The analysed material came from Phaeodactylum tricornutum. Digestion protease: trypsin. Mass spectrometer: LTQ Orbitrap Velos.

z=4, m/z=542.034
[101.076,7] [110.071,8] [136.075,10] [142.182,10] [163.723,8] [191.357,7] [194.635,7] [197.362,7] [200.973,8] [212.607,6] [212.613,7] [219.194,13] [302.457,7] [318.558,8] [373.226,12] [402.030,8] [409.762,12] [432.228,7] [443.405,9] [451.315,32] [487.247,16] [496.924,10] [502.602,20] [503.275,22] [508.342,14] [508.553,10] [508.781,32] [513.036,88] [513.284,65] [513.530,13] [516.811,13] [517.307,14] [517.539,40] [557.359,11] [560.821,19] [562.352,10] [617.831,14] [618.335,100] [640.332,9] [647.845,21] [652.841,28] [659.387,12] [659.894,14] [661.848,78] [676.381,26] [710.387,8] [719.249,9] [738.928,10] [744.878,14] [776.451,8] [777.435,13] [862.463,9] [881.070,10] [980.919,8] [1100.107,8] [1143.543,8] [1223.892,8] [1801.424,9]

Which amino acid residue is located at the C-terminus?
Residue: lysine (K).

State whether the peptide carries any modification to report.
Yes, this peptide has an iTRAQ 8-plex tag on the N-terminus, phosphorylation on S11 and an iTRAQ 8-plex tag on K13.

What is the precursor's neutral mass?
That works out to 2164.107 Da: (m/z − 1.00728) × 4.

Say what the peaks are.
451.315 is y1 +K[iTRAQ8plex]; 409.762 is b4^2+; 517.307 is b6^2+ +TN; 560.821 is b7^2+ +S; 618.335 is b8^2+ +D; 661.848 is b9^2+ +S; 562.352 is y2-NH3; 373.226 is y4-H3PO4^2+; 652.841 is b9-H2O^2+; 744.878 is b11-H3PO4^2+; 517.539 is precursor-H3PO4^4+

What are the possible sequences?
* [iTRAQ8plex]-RLPFTNSDSPS[Phospho]QK[iTRAQ8plex]	0.90
* [iTRAQ8plex]-RLPFTNSDS[Phospho]PSQK[iTRAQ8plex]	0.10
Too few site-determining ions to place the modification firmly.

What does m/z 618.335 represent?
At m/z 618.335 the ion is b8^2+, which denotes the first 8 residues (RLPFTNSD), charge 2+.

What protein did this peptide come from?
Uncharacterized protein (PHATRDRAFT_45037, B7FW91), residues 609 to 621.

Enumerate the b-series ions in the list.
b4, b6, b7, b8 and b9.

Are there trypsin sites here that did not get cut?
1 missed: after R1.